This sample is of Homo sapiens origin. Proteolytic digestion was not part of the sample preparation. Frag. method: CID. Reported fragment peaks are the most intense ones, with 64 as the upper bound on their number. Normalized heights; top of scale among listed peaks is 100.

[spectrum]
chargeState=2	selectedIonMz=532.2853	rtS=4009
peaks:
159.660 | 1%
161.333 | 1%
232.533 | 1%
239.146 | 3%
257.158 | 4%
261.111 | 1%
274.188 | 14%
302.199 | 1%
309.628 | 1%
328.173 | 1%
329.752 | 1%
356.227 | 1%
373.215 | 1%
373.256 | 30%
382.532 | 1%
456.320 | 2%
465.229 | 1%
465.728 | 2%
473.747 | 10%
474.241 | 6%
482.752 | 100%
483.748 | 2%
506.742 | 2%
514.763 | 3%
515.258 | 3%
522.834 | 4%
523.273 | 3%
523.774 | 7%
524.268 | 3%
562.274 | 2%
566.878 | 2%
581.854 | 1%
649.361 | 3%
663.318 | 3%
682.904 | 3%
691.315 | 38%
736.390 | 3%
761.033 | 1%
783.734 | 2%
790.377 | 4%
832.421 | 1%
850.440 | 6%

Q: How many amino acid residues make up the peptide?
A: A total of 9 residues.

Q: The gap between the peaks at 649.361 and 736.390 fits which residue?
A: Gap of 87.029 observed, consistent with residue mass 87.032 for serine (S).

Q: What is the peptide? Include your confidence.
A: GRNSFEVRV (almost certain)

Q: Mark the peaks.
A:
257.158 y2-NH3
274.188 y2
328.173 b3
356.227 y3-NH3
373.256 y3
465.229 b8-NH3++
473.747 b8++
523.273 p-H2O++
523.774 p-NH3++
562.274 b5
649.361 y5
663.318 a6
691.315 b6
736.390 y6
790.377 b7
832.421 y7-H2O
850.440 y7

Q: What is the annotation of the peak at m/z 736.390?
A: m/z 736.390 corresponds to y6, i.e. the last 6 residues (SFEVRV), charge 1+.

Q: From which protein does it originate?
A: Cellular tumor antigen p53 (TP53, P04637), residues 266 to 274.